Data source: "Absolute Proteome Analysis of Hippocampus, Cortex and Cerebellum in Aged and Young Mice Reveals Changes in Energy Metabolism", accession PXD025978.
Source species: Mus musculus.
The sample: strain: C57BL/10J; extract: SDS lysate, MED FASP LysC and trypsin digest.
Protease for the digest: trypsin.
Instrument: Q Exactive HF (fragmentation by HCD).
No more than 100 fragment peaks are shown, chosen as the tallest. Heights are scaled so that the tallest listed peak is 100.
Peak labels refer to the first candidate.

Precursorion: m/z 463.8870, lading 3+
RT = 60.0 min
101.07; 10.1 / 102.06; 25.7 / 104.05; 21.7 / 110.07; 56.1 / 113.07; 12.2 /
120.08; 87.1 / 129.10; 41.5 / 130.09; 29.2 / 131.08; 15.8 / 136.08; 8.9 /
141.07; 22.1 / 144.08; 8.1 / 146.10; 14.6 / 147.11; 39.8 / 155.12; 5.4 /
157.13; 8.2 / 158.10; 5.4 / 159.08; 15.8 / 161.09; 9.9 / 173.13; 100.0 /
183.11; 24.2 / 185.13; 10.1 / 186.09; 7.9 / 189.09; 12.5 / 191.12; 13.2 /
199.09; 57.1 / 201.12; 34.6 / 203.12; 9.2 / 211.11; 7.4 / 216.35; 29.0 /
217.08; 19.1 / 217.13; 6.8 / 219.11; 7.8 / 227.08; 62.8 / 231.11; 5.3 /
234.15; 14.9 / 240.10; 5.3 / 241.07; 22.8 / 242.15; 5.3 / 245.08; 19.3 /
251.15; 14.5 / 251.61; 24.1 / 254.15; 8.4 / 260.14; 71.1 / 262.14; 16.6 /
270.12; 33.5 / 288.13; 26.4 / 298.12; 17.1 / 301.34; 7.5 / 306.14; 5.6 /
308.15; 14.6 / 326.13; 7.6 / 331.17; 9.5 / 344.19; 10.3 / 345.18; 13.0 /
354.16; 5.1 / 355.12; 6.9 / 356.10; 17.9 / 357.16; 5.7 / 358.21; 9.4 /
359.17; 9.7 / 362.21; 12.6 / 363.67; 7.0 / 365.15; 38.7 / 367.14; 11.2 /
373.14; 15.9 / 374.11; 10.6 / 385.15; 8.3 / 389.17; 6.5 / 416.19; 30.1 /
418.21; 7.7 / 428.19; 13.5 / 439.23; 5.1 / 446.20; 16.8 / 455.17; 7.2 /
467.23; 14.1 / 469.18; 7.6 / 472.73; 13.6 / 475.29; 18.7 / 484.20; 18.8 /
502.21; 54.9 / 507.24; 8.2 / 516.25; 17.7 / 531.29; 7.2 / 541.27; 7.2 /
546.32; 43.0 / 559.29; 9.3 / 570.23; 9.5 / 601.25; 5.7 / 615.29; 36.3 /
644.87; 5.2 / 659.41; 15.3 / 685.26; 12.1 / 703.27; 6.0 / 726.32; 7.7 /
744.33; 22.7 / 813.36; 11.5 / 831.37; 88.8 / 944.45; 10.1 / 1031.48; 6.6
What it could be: not identified
Neutral mass: 1388.639 Da